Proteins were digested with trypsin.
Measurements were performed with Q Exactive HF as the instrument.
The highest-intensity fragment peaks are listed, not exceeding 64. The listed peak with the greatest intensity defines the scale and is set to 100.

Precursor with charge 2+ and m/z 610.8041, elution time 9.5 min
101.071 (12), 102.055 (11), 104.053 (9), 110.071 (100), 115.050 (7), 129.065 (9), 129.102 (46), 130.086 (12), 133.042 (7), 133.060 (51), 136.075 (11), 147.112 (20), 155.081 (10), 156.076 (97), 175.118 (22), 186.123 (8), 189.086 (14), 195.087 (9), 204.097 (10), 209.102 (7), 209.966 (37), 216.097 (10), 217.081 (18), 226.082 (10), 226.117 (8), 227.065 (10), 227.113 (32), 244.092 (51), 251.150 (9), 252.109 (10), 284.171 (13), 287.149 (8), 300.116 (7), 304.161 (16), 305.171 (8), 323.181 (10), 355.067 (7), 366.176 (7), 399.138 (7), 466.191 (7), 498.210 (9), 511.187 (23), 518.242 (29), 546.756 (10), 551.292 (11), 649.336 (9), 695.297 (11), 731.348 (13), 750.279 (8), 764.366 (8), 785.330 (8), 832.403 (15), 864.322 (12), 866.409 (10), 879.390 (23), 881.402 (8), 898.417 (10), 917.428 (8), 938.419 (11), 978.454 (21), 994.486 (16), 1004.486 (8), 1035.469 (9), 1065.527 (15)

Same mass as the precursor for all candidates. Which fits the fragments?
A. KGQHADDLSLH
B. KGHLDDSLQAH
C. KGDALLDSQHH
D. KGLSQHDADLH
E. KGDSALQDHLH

Choose B, KGHLDDSLQAH. b and y ions matched: 6 for A, 12 for B, 6 for C, 6 for D and 6 for E.

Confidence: secure
Peak labels: 101.071 [Imm-Q] | 110.071 [Imm-H] | 156.076 [y1] | 186.123 [b2] | 209.102 [y2-H2O] | 227.113 [y2] | 305.171 [b3-H2O] | 323.181 [b3] | 366.176 [int(HLD)] | 518.242 [y9^2] | 546.756 [y10^2] | 551.292 [b5] | 785.330 [y7] | 881.402 [y8-NH3] | 898.417 [y8] | 994.486 [b9] | 1035.469 [y9] | 1065.527 [b10]